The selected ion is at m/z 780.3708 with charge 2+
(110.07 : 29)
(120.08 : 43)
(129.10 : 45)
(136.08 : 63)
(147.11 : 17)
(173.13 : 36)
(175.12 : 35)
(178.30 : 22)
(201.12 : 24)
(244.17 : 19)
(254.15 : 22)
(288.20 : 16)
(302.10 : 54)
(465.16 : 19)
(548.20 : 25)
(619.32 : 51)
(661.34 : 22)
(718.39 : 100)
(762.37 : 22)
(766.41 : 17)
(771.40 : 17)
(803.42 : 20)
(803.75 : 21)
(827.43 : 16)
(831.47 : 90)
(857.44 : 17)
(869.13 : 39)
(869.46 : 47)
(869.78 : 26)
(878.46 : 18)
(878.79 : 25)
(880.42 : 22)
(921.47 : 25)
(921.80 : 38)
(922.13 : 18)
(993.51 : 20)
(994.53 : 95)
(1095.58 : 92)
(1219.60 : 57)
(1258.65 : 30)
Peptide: N[Deamidated]GEYTYIVNTTAGR
Confidence in the match: very high
PTMs: deamidation on N1
Monoisotopic mass: 1558.7264 Da
Backbone bonds with an ion: 7 of 13
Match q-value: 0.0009
Observed mass: 1558.727 Da
Ions assigned:
mz,ion
136.08,Imm-Y
175.12,y1
302.10,b3
465.16,b4
548.20,b5-H2O
619.32,y6
718.39,y7
831.47,y8
994.53,y9
1095.58,y10
1258.65,y11

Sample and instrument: Enzyme used for proteolysis: trypsin. The spectra come from Orbitrap Fusion Lumos, and fragmentation was by HCD.